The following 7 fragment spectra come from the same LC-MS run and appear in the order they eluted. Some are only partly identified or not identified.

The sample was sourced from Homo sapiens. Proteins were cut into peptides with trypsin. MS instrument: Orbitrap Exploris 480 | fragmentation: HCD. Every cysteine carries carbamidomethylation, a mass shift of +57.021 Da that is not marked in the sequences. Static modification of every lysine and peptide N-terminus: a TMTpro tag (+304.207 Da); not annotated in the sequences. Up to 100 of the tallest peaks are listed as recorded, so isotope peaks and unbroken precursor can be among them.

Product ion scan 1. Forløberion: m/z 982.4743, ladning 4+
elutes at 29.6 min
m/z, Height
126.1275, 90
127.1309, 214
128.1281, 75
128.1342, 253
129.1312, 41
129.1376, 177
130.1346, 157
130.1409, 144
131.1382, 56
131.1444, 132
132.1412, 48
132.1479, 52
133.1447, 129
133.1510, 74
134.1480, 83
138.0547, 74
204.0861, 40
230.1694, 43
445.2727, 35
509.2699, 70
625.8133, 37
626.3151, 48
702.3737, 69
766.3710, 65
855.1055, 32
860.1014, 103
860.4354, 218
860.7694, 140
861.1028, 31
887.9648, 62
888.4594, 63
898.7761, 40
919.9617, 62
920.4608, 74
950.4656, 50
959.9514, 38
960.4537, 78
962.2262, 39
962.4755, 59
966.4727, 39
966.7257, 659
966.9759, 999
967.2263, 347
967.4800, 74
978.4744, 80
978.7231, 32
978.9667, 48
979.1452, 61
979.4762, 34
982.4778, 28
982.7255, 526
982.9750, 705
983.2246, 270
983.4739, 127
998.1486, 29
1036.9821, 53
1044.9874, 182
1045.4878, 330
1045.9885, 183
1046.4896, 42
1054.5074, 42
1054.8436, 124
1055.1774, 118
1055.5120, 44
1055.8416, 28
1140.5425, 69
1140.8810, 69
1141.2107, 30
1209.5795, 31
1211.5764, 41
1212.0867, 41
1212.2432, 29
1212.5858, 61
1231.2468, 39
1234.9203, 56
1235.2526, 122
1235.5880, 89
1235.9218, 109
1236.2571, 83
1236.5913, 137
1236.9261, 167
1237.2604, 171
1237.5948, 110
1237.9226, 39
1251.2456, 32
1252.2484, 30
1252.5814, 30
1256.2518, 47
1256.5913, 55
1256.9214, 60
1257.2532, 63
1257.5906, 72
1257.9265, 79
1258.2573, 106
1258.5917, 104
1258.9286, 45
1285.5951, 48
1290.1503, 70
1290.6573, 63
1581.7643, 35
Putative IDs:
1. GM(ox)P(ox)GSPGGP(ox)GSDGKP(ox)GPP(ox)GSQGESGRP(ox)GP(ox)PGPSGPR - long shot
2. GM(ox)P(ox)GSPGGP(ox)GSDGKP(ox)GP(ox)PGSQGESGRP(ox)GPP(ox)GPSGPR - long shot
The peaks do not settle the modification site.
Neutral mass: 3925.868 Da
What each peak is (best match):
y10 950.4656
y13^2 625.8133
y20^2 959.9514
y22^2 1044.9874
y24^3 860.1014
y31^3 1054.5074
b2 509.2699
b5 766.3710
b14^2 919.9617
b2-CH4SO 445.2727
b5-CH4SO 702.3737
b12-CH4SO 1285.5951
precursor-CH4SO^4 966.4727
precursor^4 982.4778
tag reporter 126.1275
tag reporter 127.1309
tag reporter 128.1281
tag reporter 128.1342
tag reporter 129.1312
tag reporter 129.1376
tag reporter 130.1346
tag reporter 130.1409
tag reporter 131.1382
tag reporter 131.1444
tag reporter 132.1412
tag reporter 132.1479
tag reporter 133.1447
tag reporter 133.1510
tag reporter 134.1480
y13^2 M+1 626.3151
y24^3 M+1 860.4354
y24^3 M+2 860.7694
y24^3 M+3 861.1028
b14^2 M+1 920.4608
y20^2 M+1 960.4537
y22^2 M+1 1045.4878
y22^2 M+2 1045.9885
y22^2 M+3 1046.4896
y31^3 M+1 1054.8436
y31^3 M+2 1055.1774
y31^3 M+3 1055.5120

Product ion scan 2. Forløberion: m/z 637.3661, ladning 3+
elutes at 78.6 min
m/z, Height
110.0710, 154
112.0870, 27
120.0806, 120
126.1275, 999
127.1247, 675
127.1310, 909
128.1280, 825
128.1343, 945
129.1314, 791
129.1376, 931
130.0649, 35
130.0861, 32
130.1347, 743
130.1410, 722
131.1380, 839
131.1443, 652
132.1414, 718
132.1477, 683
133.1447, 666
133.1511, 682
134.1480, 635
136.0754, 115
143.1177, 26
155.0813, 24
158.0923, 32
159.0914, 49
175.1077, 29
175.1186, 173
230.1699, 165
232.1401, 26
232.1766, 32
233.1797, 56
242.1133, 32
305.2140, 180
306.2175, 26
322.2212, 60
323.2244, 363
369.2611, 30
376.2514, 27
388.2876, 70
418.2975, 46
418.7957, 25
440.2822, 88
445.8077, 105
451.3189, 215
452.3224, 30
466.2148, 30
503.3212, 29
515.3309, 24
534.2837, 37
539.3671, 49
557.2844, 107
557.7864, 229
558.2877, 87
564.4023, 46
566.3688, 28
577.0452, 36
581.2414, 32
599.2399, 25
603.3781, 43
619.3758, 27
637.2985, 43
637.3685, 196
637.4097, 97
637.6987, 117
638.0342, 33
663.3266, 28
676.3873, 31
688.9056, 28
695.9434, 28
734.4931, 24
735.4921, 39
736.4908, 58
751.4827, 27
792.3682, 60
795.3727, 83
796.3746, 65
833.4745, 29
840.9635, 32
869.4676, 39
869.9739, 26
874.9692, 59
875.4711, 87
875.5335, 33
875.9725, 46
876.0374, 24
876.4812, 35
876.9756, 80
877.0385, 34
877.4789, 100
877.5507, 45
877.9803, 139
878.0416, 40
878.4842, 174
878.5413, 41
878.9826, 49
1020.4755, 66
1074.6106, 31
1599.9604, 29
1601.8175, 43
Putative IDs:
1. NDEELN(deam)KLLGR - very likely
PTMs: deamidation on N6
Elemental formula: C70[13C]14H142N18[15N]4O27
Calculated mass: 1909.0766 Da
Share of listed intensity explained: 76%
Neutral mass: 1909.076 Da
What each peak is:
y1 175.1186
y2 232.1401
y5^2 445.8077
y6^2 503.3212
y9^2 688.9056
b2 534.2837
b3 663.3266
b4 792.3682
b6 1020.4755
y1-NH3 158.0923
precursor^3 637.3685
R-NH3 immonium 112.0870
tag ion 305.2140
tag reporter 126.1275
tag reporter 127.1247
tag reporter 127.1310
tag reporter 128.1280
tag reporter 128.1343
tag reporter 129.1314
tag reporter 129.1376
tag reporter 130.1347
tag reporter 130.1410
tag reporter 131.1380
tag reporter 131.1443
tag reporter 132.1414
tag reporter 132.1477
tag reporter 133.1447
tag reporter 133.1511
tag reporter 134.1480
tag ion M+1 306.2175
precursor^3 M+1 637.6987
precursor^3 M+2 638.0342

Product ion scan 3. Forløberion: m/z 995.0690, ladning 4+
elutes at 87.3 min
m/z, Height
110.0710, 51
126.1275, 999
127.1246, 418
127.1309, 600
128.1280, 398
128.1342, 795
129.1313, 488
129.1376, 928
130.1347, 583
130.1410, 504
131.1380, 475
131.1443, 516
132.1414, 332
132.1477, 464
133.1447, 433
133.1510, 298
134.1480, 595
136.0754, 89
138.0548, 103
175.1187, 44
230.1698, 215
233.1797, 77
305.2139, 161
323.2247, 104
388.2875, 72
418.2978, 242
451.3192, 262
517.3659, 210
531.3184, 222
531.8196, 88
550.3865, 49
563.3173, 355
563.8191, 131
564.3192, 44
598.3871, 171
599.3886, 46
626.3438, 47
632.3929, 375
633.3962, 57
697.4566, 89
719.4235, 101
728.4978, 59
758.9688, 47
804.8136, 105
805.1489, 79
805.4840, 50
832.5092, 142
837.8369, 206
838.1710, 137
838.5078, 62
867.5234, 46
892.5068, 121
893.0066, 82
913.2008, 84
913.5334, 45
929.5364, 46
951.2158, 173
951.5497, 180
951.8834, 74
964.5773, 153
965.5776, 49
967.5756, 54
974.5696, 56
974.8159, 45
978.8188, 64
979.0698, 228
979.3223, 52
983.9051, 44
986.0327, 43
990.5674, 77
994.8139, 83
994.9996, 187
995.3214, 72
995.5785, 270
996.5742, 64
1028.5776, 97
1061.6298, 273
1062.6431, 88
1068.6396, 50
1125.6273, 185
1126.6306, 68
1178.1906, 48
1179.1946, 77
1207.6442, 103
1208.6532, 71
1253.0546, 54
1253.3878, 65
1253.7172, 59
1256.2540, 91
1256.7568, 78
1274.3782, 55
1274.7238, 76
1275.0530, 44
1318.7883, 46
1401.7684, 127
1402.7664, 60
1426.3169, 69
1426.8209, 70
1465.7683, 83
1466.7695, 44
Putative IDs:
1. LVN(deam)SLYPDGSKPVKVPENPPSM(ox)VFK isolated at M+1 - very likely
PTMs: deamidation on N3 and oxidation on M22
Elemental formula: C158[13C]28H299N33[15N]8O50S
Calculated mass: 3975.2537 Da
Share of listed intensity explained: 87%
Source protein: Transgelin (TAGLN, Q01995)
Species: Homo sapiens
Neutral mass: 3976.247 Da (M+1 peak)
What each peak is:
y1 451.3192
y2 598.3871
y3 697.4566
y6 1028.5776
y7 1125.6273
y7^2 563.3173
y10 1465.7683
b1 418.2978
b2 517.3659
b3 632.3929
b4 719.4235
b5 832.5092
b8 1207.6442
b11^2 892.5068
b13^2 990.5674
b14^3 804.8136
b15^2 1256.2540
b15^3 837.8369
b17^3 913.2008
b18^2 1426.3169
b18^3 951.2158
y5-CH4SO 867.5234
y6-CH4SO 964.5773
y7-CH4SO 1061.6298
y7-CH4SO^2 531.3184
y10-CH4SO 1401.7684
precursor-CH4SO^4 978.8188
precursor^4 994.8139
int. PVKV 728.4978
Y immonium 136.0754
tag ion 305.2139
tag reporter 126.1275
tag reporter 127.1246
tag reporter 127.1309
tag reporter 128.1280
tag reporter 128.1342
tag reporter 129.1313
tag reporter 129.1376
tag reporter 130.1347
tag reporter 130.1410
tag reporter 131.1380
tag reporter 131.1443
tag reporter 132.1414
tag reporter 132.1477
tag reporter 133.1447
tag reporter 133.1510
tag reporter 134.1480
y7-CH4SO^2 M+1 531.8196
y7^2 M+1 563.8191
y7^2 M+2 564.3192
y2 M+1 599.3886
b3 M+1 633.3962
b14^3 M+1 805.1489
b14^3 M+2 805.4840
b15^3 M+1 838.1710
b15^3 M+2 838.5078
b11^2 M+1 893.0066
b17^3 M+1 913.5334
b18^3 M+1 951.5497
b18^3 M+2 951.8834
y6-CH4SO M+1 965.5776
precursor-CH4SO^4 M+1 979.0698
precursor-CH4SO^4 M+2 979.3223
y7 M+1 1126.6306
b8 M+1 1208.6532
b15^2 M+1 1256.7568
y10-CH4SO M+1 1402.7664
b18^2 M+1 1426.8209
y10 M+1 1466.7695

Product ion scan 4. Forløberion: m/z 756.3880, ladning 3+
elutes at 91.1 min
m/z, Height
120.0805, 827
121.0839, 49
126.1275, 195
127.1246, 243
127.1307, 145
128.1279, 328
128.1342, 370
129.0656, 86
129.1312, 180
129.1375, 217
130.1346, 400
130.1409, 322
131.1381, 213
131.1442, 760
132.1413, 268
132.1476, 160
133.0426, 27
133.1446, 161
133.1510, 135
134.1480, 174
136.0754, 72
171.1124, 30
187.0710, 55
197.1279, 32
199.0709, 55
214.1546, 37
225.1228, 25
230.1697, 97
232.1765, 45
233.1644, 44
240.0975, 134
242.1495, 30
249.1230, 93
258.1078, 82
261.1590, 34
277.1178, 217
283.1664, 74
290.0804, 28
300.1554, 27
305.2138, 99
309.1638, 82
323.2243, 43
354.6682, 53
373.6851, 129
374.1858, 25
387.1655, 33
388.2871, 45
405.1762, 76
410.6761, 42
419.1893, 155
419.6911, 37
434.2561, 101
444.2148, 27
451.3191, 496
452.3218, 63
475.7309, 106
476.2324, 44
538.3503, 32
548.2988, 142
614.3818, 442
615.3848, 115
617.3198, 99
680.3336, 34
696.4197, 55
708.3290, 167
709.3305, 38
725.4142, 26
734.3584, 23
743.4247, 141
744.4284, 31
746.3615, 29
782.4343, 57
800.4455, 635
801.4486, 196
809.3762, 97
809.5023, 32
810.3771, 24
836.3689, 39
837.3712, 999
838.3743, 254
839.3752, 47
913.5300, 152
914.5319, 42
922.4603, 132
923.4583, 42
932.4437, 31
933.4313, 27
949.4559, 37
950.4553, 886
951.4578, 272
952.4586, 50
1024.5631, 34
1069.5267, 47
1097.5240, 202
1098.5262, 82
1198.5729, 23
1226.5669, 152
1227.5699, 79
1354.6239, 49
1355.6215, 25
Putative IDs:
1. Q(deam)NCELFEQLGEYK - very likely
2. QN(deam)CELFEQLGEYK - long shot
The peaks do not settle the modification site.
PTMs: deamidation on Q1
Elemental formula: C88[13C]14H157N19[15N]4O32S
Calculated mass: 2266.1437 Da
Share of listed intensity explained: 89%
Source protein: Albumin (ALB, P02768)
Species: Homo sapiens
Neutral mass: 2266.142 Da
What each peak is (best match):
y1 451.3191
y2 614.3818
y3 743.4247
y4 800.4455
y5 913.5300
b1 434.2561
b2 548.2988
b3 708.3290
b4 837.3712
b5 950.4553
b6 1097.5240
b7 1226.5669
b8 1354.6239
y3-H2O 725.4142
y4-H2O 782.4343
y6-NH3 1024.5631
b5-H2O 932.4437
b5-NH3 933.4313
a3 680.3336
a4 809.3762
a5 922.4603
a6 1069.5267
a7 1198.5729
int. LG 171.1124
int. GE 187.0710
int. QL-CO 214.1546
int. LF-CO 233.1644
int. EQ-H2O 240.0975
int. QL 242.1495
int. FE-CO 249.1230
int. EQ 258.1078
int. LF 261.1590
int. FE 277.1178
int. CE 290.0804
int. LGE 300.1554
int. FEQ-H2O 387.1655
int. FEQ 405.1762
F immonium 120.0805
C(cam) immonium 133.0426
Y immonium 136.0754
tag ion 305.2138
tag reporter 126.1275
tag reporter 127.1246
tag reporter 127.1307
tag reporter 128.1279
tag reporter 128.1342
tag reporter 129.1312
tag reporter 129.1375
tag reporter 130.1346
tag reporter 130.1409
tag reporter 131.1381
tag reporter 131.1442
tag reporter 132.1413
tag reporter 132.1476
tag reporter 133.1446
tag reporter 133.1510
tag reporter 134.1480
F immonium M+1 121.0839
y1 M+1 452.3218
y2 M+1 615.3848
b3 M+1 709.3305
y3 M+1 744.4284
y4 M+1 801.4486
a4 M+1 810.3771
b4 M+1 838.3743
b4 M+2 839.3752
y5 M+1 914.5319
a5 M+1 923.4583
b5 M+1 951.4578
b5 M+2 952.4586
b6 M+1 1098.5262
b7 M+1 1227.5699
b8 M+1 1355.6215

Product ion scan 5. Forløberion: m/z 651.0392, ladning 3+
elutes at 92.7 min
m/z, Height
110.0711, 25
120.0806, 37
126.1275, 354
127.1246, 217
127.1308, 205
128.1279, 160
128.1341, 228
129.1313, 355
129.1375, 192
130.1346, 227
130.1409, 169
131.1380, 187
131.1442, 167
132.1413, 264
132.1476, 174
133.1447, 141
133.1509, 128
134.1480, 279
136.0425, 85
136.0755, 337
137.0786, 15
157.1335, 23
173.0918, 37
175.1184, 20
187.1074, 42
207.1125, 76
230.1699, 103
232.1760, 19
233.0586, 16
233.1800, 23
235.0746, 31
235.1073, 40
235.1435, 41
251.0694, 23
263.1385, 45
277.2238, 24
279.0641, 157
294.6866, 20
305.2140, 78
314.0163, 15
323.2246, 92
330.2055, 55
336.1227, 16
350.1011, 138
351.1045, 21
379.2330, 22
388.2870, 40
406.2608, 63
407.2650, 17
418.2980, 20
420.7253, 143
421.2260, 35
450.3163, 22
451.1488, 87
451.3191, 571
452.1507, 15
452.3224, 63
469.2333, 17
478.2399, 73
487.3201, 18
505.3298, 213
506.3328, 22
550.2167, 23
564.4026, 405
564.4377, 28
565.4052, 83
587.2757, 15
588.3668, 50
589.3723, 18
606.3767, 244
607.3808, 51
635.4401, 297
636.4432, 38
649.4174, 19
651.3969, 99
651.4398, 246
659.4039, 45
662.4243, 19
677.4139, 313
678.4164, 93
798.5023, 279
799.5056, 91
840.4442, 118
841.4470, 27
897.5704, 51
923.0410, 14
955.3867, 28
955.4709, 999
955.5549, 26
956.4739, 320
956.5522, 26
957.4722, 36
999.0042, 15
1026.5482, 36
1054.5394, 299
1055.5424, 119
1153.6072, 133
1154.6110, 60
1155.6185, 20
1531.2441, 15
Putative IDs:
1. TVTAM(diox)DVVYALK - very likely
PTMs: dioxidation on M5
Elemental formula: C75[13C]14H149N15[15N]4O26S
Calculated mass: 1950.0993 Da
Share of listed intensity explained: 87%
Source protein: Histone H4 (H4C1, P62805)
Species: Homo sapiens
Neutral mass: 1950.096 Da
What each peak is:
y1 451.3191
y2 564.4026
y3 635.4401
y4 798.5023
y5 897.5704
b1 406.2608
b2 505.3298
b3 606.3767
b4 677.4139
b5 840.4442
b6 955.4709
b7 1054.5394
b8 1153.6072
b2-H2O 487.3201
b3-H2O 588.3668
b4-H2O 659.4039
a4 649.4174
a7 1026.5482
int. TA 173.0918
int. YA-CO 207.1125
int. AM(diox) 235.0746
int. YA 235.1073
int. VY-CO 235.1435
int. M(diox)D-CO 251.0694
int. VY 263.1385
int. M(diox)D 279.0641
int. TAM(diox) 336.1227
int. AM(diox)D 350.1011
int. TAM(diox)D 451.1488
Y immonium 136.0755
tag ion 305.2140
tag reporter 126.1275
tag reporter 127.1246
tag reporter 127.1308
tag reporter 128.1279
tag reporter 128.1341
tag reporter 129.1313
tag reporter 129.1375
tag reporter 130.1346
tag reporter 130.1409
tag reporter 131.1380
tag reporter 131.1442
tag reporter 132.1413
tag reporter 132.1476
tag reporter 133.1447
tag reporter 133.1509
tag reporter 134.1480
Y immonium M+1 137.0786
int. AM(diox)D M+1 351.1045
b1 M+1 407.2650
int. TAM(diox)D M+1 452.1507
y1 M+1 452.3224
b2 M+1 506.3328
y2 M+1 565.4052
b3-H2O M+1 589.3723
b3 M+1 607.3808
y3 M+1 636.4432
b4 M+1 678.4164
y4 M+1 799.5056
b5 M+1 841.4470
b6 M+1 956.4739
b6 M+2 957.4722
b7 M+1 1055.5424
b8 M+1 1154.6110
b8 M+2 1155.6185

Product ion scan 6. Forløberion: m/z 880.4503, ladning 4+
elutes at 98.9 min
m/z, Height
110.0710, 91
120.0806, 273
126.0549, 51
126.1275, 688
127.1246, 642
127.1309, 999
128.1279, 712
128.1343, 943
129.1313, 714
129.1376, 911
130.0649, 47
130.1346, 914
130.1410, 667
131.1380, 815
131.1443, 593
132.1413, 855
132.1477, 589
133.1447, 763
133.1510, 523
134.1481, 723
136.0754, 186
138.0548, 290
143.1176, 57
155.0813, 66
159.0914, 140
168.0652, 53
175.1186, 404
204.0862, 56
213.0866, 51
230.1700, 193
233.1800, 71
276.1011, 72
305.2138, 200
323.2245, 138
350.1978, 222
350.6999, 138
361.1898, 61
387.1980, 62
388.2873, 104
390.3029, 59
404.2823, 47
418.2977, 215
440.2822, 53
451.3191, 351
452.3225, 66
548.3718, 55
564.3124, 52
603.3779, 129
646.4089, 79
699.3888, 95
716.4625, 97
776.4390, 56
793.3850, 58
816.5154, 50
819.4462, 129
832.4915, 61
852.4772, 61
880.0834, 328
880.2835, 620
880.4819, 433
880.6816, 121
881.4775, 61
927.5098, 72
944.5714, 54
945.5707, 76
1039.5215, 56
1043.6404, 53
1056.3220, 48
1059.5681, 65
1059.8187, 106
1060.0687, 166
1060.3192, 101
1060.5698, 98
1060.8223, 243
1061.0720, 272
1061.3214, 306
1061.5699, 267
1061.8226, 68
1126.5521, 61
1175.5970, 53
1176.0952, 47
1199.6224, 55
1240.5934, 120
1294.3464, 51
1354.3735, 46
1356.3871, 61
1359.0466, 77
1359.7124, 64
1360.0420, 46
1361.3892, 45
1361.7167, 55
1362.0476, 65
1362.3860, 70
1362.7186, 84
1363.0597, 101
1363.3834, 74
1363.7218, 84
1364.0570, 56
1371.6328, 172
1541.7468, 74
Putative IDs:
1. Q(deam)VHPDTGISSKAM(ox)GIMNSFVNDIFER - toss-up
2. QVHP(ox)DTGISSKAMGIMNSFVNDIFER isolated at M+1 - long shot
3. QVHPDTGISSKAM(ox)GIMNSFVNDIFER isolated at M+1 - long shot
Neutral mass: 3517.772 Da
What each peak is (best match):
y1 175.1186
y4 564.3124
y6 793.3850
y8 1039.5215
y9 1126.5521
y10 1240.5934
y11 1371.6328
y13 1541.7468
H immonium 110.0710
F immonium 120.0806
tag ion 305.2138
tag reporter 126.1275
tag reporter 127.1246
tag reporter 127.1309
tag reporter 128.1279
tag reporter 128.1343
tag reporter 129.1313
tag reporter 129.1376
tag reporter 130.1346
tag reporter 130.1410
tag reporter 131.1380
tag reporter 131.1443
tag reporter 132.1413
tag reporter 132.1477
tag reporter 133.1447
tag reporter 133.1510
tag reporter 134.1481

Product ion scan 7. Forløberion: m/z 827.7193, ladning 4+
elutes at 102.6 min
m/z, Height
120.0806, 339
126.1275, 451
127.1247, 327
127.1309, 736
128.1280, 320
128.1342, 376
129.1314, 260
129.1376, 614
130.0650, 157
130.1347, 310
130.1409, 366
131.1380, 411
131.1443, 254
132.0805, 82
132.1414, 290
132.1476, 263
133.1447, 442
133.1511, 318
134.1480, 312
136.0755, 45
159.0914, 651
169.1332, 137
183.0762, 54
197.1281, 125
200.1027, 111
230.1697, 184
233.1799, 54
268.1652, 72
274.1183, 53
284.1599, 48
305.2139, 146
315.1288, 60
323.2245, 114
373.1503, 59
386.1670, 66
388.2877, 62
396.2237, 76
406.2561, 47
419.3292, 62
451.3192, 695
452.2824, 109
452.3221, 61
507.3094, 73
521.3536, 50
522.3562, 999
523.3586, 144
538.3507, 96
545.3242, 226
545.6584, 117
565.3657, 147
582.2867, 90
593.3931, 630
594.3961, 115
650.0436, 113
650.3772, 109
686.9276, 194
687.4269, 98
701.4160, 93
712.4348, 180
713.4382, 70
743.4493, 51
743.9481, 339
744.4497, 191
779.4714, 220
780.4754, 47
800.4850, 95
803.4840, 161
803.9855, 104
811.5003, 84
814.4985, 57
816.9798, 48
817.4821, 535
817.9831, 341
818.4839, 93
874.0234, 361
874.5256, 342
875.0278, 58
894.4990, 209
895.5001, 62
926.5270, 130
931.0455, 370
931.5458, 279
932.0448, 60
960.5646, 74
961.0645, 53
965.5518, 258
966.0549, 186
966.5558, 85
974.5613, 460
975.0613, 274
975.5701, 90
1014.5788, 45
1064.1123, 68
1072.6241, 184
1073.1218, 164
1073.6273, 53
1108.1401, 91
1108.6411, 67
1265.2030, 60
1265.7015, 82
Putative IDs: none found
Neutral mass: 3306.848 Da